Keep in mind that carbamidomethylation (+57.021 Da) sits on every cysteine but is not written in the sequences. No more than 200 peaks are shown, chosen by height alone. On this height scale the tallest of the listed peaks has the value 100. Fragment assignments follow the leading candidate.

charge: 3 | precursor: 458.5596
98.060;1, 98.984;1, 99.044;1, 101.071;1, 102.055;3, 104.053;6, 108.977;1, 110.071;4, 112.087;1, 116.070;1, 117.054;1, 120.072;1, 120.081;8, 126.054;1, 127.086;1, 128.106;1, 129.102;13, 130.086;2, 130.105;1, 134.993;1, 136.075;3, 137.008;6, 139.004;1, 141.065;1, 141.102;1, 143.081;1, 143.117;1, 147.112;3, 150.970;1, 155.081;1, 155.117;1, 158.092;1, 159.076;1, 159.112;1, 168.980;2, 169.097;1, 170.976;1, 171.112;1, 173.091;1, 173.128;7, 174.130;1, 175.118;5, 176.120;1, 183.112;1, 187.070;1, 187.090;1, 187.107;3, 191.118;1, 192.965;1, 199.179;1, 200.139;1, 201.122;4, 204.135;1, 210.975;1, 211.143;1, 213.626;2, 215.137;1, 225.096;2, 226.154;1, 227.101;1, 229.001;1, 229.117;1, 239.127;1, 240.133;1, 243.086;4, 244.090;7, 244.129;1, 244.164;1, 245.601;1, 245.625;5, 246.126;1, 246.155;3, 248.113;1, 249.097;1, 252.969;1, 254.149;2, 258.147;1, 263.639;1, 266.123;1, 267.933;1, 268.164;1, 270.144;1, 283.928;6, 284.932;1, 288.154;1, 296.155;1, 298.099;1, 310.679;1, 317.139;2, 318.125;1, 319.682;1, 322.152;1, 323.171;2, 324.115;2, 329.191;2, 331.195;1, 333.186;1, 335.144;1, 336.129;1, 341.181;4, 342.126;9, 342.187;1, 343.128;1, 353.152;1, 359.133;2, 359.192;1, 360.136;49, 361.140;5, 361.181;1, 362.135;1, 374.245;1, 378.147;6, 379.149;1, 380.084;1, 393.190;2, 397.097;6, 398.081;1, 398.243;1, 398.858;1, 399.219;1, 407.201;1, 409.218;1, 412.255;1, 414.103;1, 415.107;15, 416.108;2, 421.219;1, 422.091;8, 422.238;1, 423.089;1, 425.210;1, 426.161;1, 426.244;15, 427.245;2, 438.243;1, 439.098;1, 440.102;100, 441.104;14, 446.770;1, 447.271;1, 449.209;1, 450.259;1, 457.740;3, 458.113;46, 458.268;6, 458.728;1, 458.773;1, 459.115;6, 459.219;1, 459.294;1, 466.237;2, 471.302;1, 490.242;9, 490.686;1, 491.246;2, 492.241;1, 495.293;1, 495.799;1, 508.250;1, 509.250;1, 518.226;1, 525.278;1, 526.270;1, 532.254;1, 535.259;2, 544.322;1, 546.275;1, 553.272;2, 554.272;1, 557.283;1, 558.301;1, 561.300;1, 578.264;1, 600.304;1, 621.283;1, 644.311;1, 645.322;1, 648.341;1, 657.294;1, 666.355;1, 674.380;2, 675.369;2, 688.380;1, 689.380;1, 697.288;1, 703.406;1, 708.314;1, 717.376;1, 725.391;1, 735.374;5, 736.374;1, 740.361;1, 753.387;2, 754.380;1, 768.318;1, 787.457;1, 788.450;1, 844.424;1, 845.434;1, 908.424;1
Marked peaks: [(175.118, "y1 +R"), (322.152, "y2 +M[Oxidation]"), (393.190, "y3 +A"), (490.242, "y4 +P"), (245.625, "y4²⁺"), (621.283, "y5 +M"), (708.314, "y6 +S"), (908.424, "y8 +SI"), (201.122, "b2 +SI"), (466.237, "b4 +QH"), (553.272, "b5 +S"), (666.355, "b6 +I"), (753.387, "b7 +S"), (158.092, "y1-NH3"), (329.191, "y3-CH4SO"), (426.244, "y4-CH4SO"), (213.626, "y4-CH4SO²⁺"), (557.283, "y5-CH4SO"), (644.311, "y6-CH4SO"), (183.112, "b2-H2O"), (449.209, "b4-NH3"), (535.259, "b5-H2O"), (648.341, "b6-H2O"), (735.374, "b7-H2O"), (173.128, "a2"), (438.243, "a4"), (525.278, "a5"), (725.391, "a7"), (101.071, "Q immonium"), (104.053, "M immonium"), (110.071, "H immonium"), (112.087, "R-NH3 immonium"), (174.130, "a2+i"), (176.120, "y1+i"), (246.126, "y4²⁺+i"), (427.245, "y4-CH4SO+i"), (491.246, "y4+i"), (554.272, "b5+i"), (736.374, "b7-H2O+i")]
Call: SIQHSISMPAM[Oxidation]R (0.99)
Mods: oxidation on M11
Molecular formula: C56H96N18O18S2
Theoretical neutral mass: 1372.6591 Da
Matched intensity: 18%
Bonds covered: 9 of 11
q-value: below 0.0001
Precursor neutral mass: 1372.657 Da
Order not fixed by the main ion series: S1-I2, Q3-H4

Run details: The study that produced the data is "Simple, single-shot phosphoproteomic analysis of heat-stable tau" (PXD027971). Species in the dataset: Macaca mulatta and Rattus norvegicus. Sample conditions: material: dorsolateral prefrontal cortex; time: 15.5 years of age; age group: young; extract: heat-stable fraction, total lysate (unenriched). Enzyme: trypsin. Tandem mass spectra were obtained on Q Exactive.